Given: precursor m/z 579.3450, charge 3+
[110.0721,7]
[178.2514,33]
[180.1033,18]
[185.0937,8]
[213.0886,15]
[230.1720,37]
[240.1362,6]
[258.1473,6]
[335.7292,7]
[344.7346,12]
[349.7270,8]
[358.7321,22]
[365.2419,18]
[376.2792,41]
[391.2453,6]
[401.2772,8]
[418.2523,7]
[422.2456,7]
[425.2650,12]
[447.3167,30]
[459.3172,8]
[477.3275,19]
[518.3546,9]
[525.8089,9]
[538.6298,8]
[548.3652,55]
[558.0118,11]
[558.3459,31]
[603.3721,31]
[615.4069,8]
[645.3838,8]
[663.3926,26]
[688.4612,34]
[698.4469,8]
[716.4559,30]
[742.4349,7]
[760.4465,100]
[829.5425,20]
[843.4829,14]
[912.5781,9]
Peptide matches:
* TK[+229.1629]SGIIM[+15.9949]PDTAK[+229.1629] (99%)
Calculated monoisotopic mass: 1734.9956 Da; Bond coverage: 9 of 11
Annotated peaks: internal PD-CO = 185.0937, internal PD = 213.0886, tag ion = 230.1720, internal SGI-H2O = 240.1362, internal SGI = 258.1473, b5-H2O++ = 349.7270, b5++ = 358.7321, y1 = 376.2792, y2 = 447.3167, b2 = 459.3172, a3 = 518.3546, y3 = 548.3652, p-CH4SO+++ = 558.0118, b4 = 603.3721, internal K[+229.1629]SGI = 615.4069, y4-H2O = 645.3838, y4 = 663.3926, a5 = 688.4612, b5-H2O = 698.4469, b5 = 716.4559, y5-H2O = 742.4349, y5 = 760.4465, b6 = 829.5425, y6-CH4SO = 843.4829, b7-CH4SO = 912.5781

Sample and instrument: In terms of species, the sample is from Desulfitobacterium hafniense DCB-2. Proteolysis was carried out with trypsin. MS instrument: Orbitrap Fusion Lumos | fragmentation: HCD.